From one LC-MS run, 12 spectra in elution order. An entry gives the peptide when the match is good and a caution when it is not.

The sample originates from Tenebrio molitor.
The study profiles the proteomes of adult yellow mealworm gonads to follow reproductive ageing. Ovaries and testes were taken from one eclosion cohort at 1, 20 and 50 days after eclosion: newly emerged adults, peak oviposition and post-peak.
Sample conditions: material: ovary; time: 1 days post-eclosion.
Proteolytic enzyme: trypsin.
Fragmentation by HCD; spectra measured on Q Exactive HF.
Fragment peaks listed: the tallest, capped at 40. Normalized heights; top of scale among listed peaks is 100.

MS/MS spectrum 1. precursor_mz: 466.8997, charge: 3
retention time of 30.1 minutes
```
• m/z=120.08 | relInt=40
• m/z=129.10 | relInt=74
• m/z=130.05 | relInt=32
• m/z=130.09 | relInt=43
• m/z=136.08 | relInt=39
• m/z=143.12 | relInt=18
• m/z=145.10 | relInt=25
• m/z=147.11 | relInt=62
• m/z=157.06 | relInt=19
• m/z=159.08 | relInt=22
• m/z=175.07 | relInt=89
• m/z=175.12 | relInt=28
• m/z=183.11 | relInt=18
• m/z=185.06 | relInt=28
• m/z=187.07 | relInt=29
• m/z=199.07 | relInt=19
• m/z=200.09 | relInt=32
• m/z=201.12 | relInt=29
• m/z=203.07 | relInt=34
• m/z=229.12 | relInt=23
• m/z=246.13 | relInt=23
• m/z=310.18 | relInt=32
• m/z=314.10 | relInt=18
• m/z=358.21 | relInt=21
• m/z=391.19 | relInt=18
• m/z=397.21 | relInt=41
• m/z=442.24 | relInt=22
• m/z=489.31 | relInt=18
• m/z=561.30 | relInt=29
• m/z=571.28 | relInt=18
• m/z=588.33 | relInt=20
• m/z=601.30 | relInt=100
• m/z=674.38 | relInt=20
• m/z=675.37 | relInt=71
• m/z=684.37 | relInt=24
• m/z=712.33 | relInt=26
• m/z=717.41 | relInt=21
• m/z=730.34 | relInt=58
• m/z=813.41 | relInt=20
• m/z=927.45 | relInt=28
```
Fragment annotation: 147.11 -> y1 | 442.24 -> y3 | 571.28 -> y4 | 684.37 -> y5 | 813.41 -> y6 | 927.45 -> y7 | 229.12 -> b2 | 129.10 -> y1-H2O | 130.09 -> y1-NH3 | 201.12 -> a2
Putative IDs:
- IDATANELEH[Carbamidomethyl]TK, likely
Neutral mass: 1397.677 Da

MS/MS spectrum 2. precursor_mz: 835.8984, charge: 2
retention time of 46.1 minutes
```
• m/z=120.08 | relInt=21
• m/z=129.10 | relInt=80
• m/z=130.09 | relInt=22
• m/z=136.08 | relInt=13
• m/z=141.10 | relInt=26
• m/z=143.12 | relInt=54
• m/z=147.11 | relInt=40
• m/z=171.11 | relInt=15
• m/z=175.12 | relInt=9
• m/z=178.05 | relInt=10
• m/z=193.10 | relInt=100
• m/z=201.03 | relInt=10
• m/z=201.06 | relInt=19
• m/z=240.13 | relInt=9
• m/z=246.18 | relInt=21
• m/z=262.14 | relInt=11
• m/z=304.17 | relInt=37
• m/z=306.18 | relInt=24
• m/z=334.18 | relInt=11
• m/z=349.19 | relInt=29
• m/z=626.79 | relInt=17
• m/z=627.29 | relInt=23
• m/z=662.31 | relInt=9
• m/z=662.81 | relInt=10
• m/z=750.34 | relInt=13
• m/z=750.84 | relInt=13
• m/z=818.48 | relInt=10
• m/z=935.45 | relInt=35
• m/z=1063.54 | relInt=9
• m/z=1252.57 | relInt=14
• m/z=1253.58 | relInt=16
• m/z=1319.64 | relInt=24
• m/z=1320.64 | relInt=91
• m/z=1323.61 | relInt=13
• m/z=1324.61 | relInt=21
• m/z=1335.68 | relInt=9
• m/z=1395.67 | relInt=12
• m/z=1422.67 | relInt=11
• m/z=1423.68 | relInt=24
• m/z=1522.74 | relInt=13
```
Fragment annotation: 147.11 -> y1 | 262.14 -> y2 | 935.45 -> y8 | 1063.54 -> y9 | 750.34 -> y12++ | 171.11 -> b2 | 129.10 -> y1-H2O | 130.09 -> y1-NH3 | 143.12 -> a2 | 120.08 -> Imm-F | 136.08 -> Imm-Y | 750.84 -> y12++ M+1
Putative IDs:
- AVFC[Carbamidomethyl]EKPVAENYDK via the M+1 peak, probable
Formula: C74H112N18O24S | Calculated mass: 1668.7818 Da | Neutral mass: 1669.782 Da (M+1 peak) | Stretches of unproven order: A1-V2, F3-E5, P7-Y12

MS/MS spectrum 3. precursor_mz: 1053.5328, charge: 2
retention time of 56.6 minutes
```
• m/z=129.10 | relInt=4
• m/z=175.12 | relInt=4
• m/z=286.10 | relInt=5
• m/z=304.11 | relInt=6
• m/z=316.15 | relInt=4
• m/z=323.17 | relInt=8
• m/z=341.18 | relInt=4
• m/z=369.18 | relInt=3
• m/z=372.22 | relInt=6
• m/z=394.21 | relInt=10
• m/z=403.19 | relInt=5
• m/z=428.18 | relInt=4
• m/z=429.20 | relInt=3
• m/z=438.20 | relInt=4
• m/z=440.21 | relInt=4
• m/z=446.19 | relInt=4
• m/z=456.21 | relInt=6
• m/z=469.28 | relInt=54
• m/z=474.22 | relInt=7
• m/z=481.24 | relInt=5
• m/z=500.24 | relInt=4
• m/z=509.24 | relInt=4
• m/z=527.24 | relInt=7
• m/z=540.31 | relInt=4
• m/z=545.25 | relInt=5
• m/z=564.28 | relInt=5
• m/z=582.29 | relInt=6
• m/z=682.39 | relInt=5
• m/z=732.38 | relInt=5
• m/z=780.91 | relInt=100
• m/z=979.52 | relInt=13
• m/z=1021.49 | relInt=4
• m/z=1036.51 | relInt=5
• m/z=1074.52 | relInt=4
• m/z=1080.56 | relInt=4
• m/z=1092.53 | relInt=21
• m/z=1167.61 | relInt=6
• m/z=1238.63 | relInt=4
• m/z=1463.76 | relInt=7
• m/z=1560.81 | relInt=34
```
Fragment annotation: 372.22 -> y3 | 469.28 -> y4 | 540.31 -> y5 | 682.39 -> y7 | 979.52 -> y10 | 1080.56 -> y11 | 1167.61 -> y12 | 1238.63 -> y13 | 1463.76 -> y15 | 732.38 -> y15++ | 1560.81 -> y16 | 780.91 -> y16++ | 304.11 -> b3 | 403.19 -> b4 | 474.22 -> b5 | 545.25 -> b6 | 129.10 -> y1-H2O | 286.10 -> b3-H2O | 456.21 -> b5-H2O | 527.24 -> b6-H2O | 316.15 -> int. SEV | 323.17 -> int. PPQ | 369.18 -> int. PAEA | 394.21 -> int. APPQ | 440.21 -> int. PAEAA | 481.24 -> int. PPQAS | 582.29 -> int. PPQAST
Putative IDs:
- SSEVAAPPQASTPAEAAAPPQK via the M+1 peak, confident
Formula: C90H145N25O33 | Calculated mass: 2104.0437 Da | Neutral mass: 2105.051 Da (M+1 peak) | Stretches of unproven order: S1-E3, P8-Q9, P13-E15, P20-K22

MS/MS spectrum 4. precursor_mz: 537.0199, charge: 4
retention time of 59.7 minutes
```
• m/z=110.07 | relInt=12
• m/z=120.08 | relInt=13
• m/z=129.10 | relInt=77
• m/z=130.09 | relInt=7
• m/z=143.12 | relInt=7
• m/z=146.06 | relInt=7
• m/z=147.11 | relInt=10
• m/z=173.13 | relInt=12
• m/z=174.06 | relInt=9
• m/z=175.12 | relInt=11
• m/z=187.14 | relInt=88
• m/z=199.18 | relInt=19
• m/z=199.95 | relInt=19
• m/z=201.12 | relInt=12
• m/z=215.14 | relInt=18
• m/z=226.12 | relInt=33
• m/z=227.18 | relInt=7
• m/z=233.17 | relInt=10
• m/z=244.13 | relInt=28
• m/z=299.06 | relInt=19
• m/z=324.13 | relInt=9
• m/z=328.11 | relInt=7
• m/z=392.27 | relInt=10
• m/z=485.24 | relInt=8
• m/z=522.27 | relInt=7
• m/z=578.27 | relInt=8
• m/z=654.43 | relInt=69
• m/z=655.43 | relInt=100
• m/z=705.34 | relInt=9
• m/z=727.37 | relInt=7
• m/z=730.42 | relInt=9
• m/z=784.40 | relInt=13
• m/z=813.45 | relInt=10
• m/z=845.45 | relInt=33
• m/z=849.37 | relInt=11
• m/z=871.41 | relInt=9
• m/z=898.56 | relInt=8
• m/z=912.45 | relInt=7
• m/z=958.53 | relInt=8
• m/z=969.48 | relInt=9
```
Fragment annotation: 147.11 -> y1 | 727.37 -> y6 | 784.40 -> y7 | 912.45 -> y8 | 969.48 -> y9 | 485.24 -> y9++ | 578.27 -> y16+++ | 215.14 -> b2 | 129.10 -> y1-H2O | 130.09 -> y1-NH3 | 187.14 -> a2 | 324.13 -> int. HAD | 328.11 -> int. DPD | 110.07 -> Imm-H
Putative IDs:
- TLVVHADPDDLGQGGH[Carbamidomethyl]ELSK, unlikely
- TLVVHADPDDLGQGGHE[Carbamidomethyl]LSK, unlikely
Positional isomers that this scan does not fully resolve.
Neutral mass: 2144.050 Da

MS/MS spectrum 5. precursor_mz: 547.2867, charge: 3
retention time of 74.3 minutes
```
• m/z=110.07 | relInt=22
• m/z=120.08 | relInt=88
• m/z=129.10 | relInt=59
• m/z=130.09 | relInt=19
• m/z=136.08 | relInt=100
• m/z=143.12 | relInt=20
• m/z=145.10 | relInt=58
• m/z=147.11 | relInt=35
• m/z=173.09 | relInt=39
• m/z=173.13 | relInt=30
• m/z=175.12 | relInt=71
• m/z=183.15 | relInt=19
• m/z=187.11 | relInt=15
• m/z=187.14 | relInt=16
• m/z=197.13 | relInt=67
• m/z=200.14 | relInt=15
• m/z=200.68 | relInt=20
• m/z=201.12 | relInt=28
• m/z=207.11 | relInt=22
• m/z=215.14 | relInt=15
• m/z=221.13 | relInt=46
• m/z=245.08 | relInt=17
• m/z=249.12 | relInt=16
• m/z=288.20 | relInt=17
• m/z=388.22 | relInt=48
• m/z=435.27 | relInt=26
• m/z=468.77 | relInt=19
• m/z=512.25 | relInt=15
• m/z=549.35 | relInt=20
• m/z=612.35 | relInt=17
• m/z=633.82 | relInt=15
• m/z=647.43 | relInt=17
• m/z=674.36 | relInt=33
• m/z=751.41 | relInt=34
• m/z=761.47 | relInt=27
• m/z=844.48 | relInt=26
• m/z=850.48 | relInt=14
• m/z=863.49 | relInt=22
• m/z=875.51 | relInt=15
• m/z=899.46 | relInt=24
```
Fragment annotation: 175.12 -> y1 | 549.35 -> y4 | 751.41 -> y6 | 850.48 -> y7 | 633.82 -> y11++ | 173.09 -> b2 | 145.10 -> a2 | 120.08 -> Imm-F
Putative IDs:
- TATVTADEVSDFVKR via the M+1 peak, likely
Neutral mass: 1638.838 Da (M+1 peak)

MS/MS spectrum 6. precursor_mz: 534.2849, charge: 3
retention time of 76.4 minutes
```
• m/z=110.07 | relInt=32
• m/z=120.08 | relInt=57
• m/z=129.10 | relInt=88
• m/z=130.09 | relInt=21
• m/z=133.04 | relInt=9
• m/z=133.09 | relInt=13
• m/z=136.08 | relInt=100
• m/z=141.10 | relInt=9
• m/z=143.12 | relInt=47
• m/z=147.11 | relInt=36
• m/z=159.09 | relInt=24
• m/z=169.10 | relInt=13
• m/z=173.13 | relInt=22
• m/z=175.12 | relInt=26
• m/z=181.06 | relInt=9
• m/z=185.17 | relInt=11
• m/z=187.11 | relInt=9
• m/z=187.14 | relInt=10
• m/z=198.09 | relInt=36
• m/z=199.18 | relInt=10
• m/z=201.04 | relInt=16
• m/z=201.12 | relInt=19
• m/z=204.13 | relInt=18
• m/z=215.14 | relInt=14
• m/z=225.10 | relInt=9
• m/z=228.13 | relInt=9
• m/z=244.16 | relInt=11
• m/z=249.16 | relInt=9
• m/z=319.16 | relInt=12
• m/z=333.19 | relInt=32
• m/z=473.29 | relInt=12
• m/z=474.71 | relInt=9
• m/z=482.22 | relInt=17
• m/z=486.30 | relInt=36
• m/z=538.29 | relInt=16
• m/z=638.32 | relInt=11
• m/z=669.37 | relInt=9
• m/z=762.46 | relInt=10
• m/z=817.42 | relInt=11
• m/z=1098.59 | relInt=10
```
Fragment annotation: 147.11 -> y1 | 817.42 -> y7 | 1098.59 -> y10 | 201.12 -> b2 | 129.10 -> y1-H2O | 130.09 -> y1-NH3 | 173.13 -> a2 | 110.07 -> Imm-H | 120.08 -> Imm-F
Putative IDs:
- LSDVSPALVESHFAK via the M+1 peak, likely
Neutral mass: 1599.833 Da (M+1 peak)

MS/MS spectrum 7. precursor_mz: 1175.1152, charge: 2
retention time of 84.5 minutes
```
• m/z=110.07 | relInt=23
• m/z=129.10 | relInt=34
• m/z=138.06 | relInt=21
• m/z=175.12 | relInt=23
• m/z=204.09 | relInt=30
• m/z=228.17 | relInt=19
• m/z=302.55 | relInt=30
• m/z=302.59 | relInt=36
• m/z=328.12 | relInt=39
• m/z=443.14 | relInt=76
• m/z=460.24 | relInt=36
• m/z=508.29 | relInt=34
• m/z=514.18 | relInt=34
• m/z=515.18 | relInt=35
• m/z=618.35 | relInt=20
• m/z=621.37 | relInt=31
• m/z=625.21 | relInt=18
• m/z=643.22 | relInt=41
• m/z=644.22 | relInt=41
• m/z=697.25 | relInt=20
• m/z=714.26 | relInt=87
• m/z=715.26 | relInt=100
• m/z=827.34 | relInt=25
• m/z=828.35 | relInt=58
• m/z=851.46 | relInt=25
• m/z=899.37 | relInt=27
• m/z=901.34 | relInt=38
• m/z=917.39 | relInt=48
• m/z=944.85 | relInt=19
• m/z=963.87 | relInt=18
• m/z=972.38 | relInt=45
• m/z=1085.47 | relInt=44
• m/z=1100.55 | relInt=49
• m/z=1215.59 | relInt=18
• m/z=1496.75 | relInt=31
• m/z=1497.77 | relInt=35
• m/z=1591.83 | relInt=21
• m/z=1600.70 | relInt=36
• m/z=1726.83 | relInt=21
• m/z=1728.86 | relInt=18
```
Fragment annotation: 460.24 -> y4 | 1100.55 -> y10 | 1215.59 -> y11 | 1496.75 -> y14 | 1726.83 -> y16 | 508.29 -> b5 | 621.37 -> b6 | 851.46 -> b8 | 129.10 -> y1-H2O | 110.07 -> Imm-H
Putative IDs:
- AVSIHITEPAIDPVTSQQPSEK via the M+2 peak, probable
Formula: C102H167N27O36 | Calculated mass: 2346.2067 Da | Neutral mass: 2348.216 Da (M+2 peak) | Stretches of unproven order: A1-H5, T7-E8, P9-I11, P13-Q18, P19-K22

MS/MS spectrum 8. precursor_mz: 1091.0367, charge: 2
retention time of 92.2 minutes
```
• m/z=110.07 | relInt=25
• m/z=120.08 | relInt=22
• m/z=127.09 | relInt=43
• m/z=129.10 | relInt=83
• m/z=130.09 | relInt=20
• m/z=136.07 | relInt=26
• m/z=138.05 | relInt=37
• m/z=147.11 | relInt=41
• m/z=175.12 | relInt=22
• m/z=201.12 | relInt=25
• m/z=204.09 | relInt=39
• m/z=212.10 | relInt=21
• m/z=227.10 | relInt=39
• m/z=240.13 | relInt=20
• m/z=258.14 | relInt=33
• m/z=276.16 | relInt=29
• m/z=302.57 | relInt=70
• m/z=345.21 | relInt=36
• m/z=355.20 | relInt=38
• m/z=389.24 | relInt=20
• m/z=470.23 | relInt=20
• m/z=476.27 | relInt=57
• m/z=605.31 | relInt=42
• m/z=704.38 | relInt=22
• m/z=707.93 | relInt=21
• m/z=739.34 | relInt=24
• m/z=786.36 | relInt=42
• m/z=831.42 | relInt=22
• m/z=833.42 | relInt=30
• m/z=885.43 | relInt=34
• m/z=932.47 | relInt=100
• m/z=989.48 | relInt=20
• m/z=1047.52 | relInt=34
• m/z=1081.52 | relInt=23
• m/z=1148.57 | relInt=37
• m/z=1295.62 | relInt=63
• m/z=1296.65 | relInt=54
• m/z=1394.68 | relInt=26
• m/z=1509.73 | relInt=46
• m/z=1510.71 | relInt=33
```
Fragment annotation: 147.11 -> y1 | 276.16 -> y2 | 389.24 -> y3 | 476.27 -> y4 | 605.31 -> y5 | 704.38 -> y6 | 833.42 -> y7 | 1047.52 -> y9 | 1148.57 -> y10 | 1295.62 -> y11 | 1394.68 -> y12 | 1509.73 -> y13 | 932.47 -> y16++ | 989.48 -> y17++ | 786.36 -> b7 | 885.43 -> b8 | 129.10 -> y1-H2O | 130.09 -> y1-NH3 | 258.14 -> y2-H2O | 1081.52 -> precursor-H2O++ | 201.12 -> int. SL | 212.10 -> int. NP | 227.10 -> int. PE | 355.20 -> int. PEK | 470.23 -> int. PEKD | 120.08 -> Imm-F
Putative IDs:
- TTNPEKDVFTDVEVESLEK via the M+1 peak, confident
Formula: C94H150N22O37 | Calculated mass: 2179.0532 Da | Neutral mass: 2180.059 Da (M+1 peak) | Stretches of unproven order: P4-K6, D11-V12

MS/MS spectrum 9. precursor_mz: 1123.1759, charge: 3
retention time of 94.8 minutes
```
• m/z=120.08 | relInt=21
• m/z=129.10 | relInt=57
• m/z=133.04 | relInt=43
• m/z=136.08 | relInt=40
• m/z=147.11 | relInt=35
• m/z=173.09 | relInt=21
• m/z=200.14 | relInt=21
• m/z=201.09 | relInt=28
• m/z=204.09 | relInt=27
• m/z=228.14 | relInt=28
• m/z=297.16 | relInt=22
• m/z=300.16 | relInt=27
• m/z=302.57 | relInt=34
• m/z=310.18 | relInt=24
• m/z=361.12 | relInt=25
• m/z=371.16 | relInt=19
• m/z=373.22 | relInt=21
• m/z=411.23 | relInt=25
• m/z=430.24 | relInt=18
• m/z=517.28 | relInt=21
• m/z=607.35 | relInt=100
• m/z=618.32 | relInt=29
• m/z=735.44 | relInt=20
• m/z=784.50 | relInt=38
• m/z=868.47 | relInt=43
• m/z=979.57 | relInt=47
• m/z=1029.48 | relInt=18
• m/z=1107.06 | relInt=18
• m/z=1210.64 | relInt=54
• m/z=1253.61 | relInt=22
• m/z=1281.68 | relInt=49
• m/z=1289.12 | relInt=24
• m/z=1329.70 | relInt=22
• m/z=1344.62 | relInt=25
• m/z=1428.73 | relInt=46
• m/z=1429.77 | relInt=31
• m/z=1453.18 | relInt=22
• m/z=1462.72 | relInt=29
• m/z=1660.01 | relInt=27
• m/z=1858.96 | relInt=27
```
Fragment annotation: 147.11 -> y1 | 310.18 -> y2 | 411.23 -> y3 | 607.35 -> y5 | 735.44 -> y6 | 979.57 -> y8 | 1210.64 -> y11 | 1281.68 -> y12 | 1428.73 -> y13 | 1107.06 -> y20++ | 201.09 -> b2 | 361.12 -> b3 | 129.10 -> y1-H2O | 173.09 -> a2 | 373.22 -> int. PFK | 120.08 -> Imm-F | 133.04 -> Imm-C(cam) | 136.08 -> Imm-Y
Putative IDs:
- AEC[Carbamidomethyl]TAEQAYEHTDGTC[Carbamidomethyl]IFASGSPFKPVTYK via the M+2 peak, probable
Formula: C147H217N37O50S2 | Calculated mass: 3364.5016 Da | Neutral mass: 3366.506 Da (M+2 peak) | Stretches of unproven order: A1-E2, T4-E10, H11-I17, S20-S22, P23-F24, P26-V27

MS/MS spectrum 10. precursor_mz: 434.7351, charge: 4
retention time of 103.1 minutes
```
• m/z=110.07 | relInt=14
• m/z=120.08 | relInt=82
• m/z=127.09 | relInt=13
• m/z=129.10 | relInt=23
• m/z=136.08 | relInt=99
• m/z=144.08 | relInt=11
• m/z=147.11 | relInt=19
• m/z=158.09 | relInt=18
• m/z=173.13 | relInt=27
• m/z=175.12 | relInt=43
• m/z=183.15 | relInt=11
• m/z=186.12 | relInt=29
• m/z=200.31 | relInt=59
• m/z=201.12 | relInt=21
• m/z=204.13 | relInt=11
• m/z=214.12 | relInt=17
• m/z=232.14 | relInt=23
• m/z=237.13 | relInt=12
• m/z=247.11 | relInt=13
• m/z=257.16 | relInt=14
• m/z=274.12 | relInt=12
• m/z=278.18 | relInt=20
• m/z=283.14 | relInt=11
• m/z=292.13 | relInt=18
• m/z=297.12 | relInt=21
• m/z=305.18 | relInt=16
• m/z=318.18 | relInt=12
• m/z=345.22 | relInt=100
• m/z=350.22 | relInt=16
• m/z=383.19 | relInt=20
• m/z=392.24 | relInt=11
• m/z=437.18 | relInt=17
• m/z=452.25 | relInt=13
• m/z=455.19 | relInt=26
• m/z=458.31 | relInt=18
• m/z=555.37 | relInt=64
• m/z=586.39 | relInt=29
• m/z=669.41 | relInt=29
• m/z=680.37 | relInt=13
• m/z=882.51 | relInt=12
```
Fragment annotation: 175.12 -> y1 | 232.14 -> y2 | 345.22 -> y3 | 458.31 -> y4 | 555.37 -> y5 | 278.18 -> y5++ | 669.41 -> y6 | 292.13 -> b2 | 455.19 -> b3 | 158.09 -> y1-NH3 | 274.12 -> b2-H2O | 437.18 -> b3-H2O | 173.13 -> int. SL-CO | 186.12 -> int. NV-CO | 201.12 -> int. SL | 214.12 -> int. NV | 136.08 -> Imm-Y
Putative IDs:
- QYYPTSLNVNPLLGR via the M+1 peak, confident
Formula: C79H123N21O23 | Calculated mass: 1733.9101 Da | Neutral mass: 1734.911 Da (M+1 peak) | Stretches of unproven order: Q1-Y2, P4-V9

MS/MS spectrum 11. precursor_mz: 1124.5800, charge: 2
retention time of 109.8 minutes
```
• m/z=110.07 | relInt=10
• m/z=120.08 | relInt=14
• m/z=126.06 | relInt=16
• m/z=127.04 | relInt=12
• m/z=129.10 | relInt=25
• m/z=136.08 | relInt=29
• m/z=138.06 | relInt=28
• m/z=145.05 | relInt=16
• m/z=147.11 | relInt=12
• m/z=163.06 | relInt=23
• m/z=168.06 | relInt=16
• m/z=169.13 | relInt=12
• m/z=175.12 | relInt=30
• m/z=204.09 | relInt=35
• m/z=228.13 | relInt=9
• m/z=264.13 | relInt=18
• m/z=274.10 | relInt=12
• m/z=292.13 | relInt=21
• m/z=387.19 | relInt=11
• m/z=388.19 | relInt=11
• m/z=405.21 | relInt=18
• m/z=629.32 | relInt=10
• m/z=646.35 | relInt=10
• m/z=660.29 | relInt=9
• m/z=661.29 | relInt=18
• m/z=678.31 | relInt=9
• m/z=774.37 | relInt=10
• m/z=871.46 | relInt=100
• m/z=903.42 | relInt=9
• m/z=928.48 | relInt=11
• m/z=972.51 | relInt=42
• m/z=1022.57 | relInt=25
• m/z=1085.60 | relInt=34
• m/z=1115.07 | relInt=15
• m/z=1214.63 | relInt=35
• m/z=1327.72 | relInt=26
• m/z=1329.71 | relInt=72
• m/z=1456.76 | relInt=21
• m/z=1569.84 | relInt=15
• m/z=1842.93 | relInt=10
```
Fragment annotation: 175.12 -> y1 | 646.35 -> y6 | 871.46 -> y8 | 972.51 -> y9 | 1085.60 -> y10 | 1214.63 -> y11 | 1327.72 -> y12 | 1456.76 -> y13 | 1569.84 -> y14 | 1842.93 -> y17 | 292.13 -> b2 | 405.21 -> b3 | 678.31 -> b6 | 388.19 -> b3-NH3 | 660.29 -> b6-H2O | 661.29 -> b6-NH3 | 774.37 -> b7-NH3 | 903.42 -> b8-NH3 | 264.13 -> a2 | 1115.07 -> precursor-H2O++ | 136.08 -> Imm-Y
Putative IDs:
- QYLSGELELELTPQGTLAER via the M+1 peak, confident
Formula: C98H159N25O35 | Calculated mass: 2246.1430 Da | Neutral mass: 2247.145 Da (M+1 peak) | Stretches of unproven order: Q1-Y2, S4-E6, P13-Q14, G15-E19

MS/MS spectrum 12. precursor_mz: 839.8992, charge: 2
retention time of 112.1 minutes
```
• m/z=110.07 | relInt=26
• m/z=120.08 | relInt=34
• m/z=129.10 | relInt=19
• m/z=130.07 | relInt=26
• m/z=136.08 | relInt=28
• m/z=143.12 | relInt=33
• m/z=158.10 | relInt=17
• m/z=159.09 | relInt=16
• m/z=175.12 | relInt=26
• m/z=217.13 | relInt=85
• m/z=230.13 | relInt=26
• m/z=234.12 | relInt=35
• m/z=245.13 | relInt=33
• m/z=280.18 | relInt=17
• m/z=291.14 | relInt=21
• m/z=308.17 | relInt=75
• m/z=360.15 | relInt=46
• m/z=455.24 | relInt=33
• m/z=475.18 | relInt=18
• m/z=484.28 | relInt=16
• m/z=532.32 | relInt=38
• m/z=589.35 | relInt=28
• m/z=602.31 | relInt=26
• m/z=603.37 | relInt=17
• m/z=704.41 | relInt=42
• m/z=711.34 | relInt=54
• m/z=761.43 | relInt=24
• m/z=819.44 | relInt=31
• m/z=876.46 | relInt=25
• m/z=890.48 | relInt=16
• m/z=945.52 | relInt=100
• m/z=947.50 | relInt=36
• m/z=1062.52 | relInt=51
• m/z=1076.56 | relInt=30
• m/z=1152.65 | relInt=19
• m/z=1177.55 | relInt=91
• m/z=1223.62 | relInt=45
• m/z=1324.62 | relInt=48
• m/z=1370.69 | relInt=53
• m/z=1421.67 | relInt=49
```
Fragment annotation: 175.12 -> y1 | 532.32 -> y4 | 704.41 -> y6 | 876.46 -> y7 | 947.50 -> y8 | 1062.52 -> y9 | 1177.55 -> y10 | 1324.62 -> y11 | 1421.67 -> y12 | 711.34 -> y12++ | 230.13 -> a2 | 360.15 -> int. PFD | 475.18 -> int. PFDD | 120.08 -> Imm-F | 159.09 -> Imm-W
Putative IDs:
- WAPFDDAD[Carbamidomethyl]TAPLFR, possible
- WAPFDD[Carbamidomethyl]ADTAPLFR, unlikely
Positional isomers that this scan does not fully resolve.
Neutral mass: 1677.784 Da